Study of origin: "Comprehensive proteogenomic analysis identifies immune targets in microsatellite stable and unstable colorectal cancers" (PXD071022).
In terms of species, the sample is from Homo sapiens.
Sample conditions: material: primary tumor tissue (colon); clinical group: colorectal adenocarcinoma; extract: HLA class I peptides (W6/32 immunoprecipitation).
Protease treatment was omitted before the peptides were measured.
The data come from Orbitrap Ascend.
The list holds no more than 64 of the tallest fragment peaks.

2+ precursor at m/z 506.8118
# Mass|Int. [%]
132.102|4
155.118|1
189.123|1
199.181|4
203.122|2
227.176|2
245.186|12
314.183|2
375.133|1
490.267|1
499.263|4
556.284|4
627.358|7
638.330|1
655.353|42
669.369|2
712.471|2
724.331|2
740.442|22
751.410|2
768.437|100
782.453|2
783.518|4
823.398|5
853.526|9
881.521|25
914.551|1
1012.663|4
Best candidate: IRNDGVLLL
ID confidence: 0.99
PTMs: none
Theoretical neutral mass: 1011.6077 Da
Error: +1.3 ppm
Intensity explained: 87%
Backbone bonds with an ion: 5 of 8
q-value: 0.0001
Taxon: Homo sapiens
Residues the ladder does not order: I1-D4
Assigned peaks: 132.102 is y1 | 227.176 is y2-H2O | 245.186 is y2 | 499.263 is b4 | 556.284 is b5 | 627.358 is a6 | 638.330 is b6-NH3 | 655.353 is b6 | 740.442 is a7 | 751.410 is b7-NH3 | 768.437 is b7 | 853.526 is a8 | 881.521 is b8